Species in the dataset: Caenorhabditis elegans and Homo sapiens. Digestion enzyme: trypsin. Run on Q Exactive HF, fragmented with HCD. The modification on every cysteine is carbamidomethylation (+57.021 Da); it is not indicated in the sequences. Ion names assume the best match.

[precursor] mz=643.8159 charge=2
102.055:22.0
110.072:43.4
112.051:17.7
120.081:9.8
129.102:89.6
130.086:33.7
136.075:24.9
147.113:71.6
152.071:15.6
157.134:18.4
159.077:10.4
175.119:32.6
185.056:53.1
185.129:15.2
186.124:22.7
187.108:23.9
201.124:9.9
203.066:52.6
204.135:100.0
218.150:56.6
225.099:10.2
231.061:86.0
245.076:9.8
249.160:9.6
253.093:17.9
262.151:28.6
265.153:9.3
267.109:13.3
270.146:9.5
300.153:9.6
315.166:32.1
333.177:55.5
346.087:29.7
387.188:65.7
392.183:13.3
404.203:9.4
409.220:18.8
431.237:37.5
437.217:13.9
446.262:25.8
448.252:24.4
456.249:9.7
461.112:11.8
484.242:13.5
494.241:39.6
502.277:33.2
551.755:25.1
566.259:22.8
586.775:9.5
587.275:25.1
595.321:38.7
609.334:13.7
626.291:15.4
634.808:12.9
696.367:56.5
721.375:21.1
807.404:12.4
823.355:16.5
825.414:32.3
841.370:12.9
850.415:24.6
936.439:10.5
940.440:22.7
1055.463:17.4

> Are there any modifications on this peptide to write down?
Nope.

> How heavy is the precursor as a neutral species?
From (m/z − 1.00728) × 2 we get 1285.617 Da.

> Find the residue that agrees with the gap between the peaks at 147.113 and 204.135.
That is a gap of 57.022, so it matches glycine (G) (residue mass 57.021).

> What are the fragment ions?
[(147.11, "y1+"), (204.14, "y2+"), (333.18, "y3+"), (446.26, "y4+"), (721.38, "y7+"), (850.42, "y8+"), (494.24, "y9++"), (551.76, "y10++"), (587.28, "y11++"), (185.13, "b2+"), (300.15, "b3+"), (437.22, "b4+"), (566.26, "b5+"), (841.37, "b8+"), (129.10, "y1-H2O+"), (130.09, "y1-NH3+"), (186.12, "y2-H2O+"), (187.11, "y2-NH3+"), (315.17, "y3-H2O+"), (823.36, "b8-H2O+"), (936.44, "b9-H2O+"), (157.13, "a2+"), (409.22, "a4+"), (634.81, "precursor-H2O++"), (387.19, "int(SLEG)"), (102.06, "imm. E"), (110.07, "imm. H")]

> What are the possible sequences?
LADHETSSLEGK (prob. 99%)

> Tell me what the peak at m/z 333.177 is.
The identity of the m/z 333.177 peak is y3+: the last 3 residues (EGK), charge 1+.